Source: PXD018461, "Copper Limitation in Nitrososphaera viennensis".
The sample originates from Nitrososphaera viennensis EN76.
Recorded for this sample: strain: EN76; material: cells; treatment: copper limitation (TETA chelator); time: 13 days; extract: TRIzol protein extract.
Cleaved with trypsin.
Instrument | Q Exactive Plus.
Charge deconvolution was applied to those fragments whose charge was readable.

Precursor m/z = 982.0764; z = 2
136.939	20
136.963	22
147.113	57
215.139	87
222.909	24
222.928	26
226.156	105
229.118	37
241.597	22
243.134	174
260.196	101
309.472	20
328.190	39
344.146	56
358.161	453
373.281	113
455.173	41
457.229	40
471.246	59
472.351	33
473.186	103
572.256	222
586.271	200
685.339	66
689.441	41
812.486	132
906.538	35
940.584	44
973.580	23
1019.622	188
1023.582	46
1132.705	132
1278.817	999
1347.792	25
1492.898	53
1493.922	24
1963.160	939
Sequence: IEDIDVPKIKPNEVLIK 99%
Formula: C90H155N21O27
Theoretical neutral mass: 1962.1401 Da
Mass error: -1.0 ppm
Share of listed intensity explained: 82%
Bond coverage: 11 of 16
Protein's organism: Nitrososphaera viennensis
Observed mass: 1962.138 Da
Residues the ladder does not order: I1-E2, P7-I9, P11-E13
What each peak is:
y1+: 147.113
a2+: 215.139
internal PK: 226.156
internal DI: 229.118
b2+: 243.134
y2+: 260.196
internal IDV: 328.190
internal DID: 344.146
b3+: 358.161
y3+: 373.281
b4+: 471.246
y4+: 472.351
internal EDID: 473.186
b5+: 586.271
b6+: 685.339
y12++: 689.441
y7+: 812.486
y8+: 940.584
b9+: 1023.582
y11+: 1278.817
y13+: 1492.898
p+: 1963.160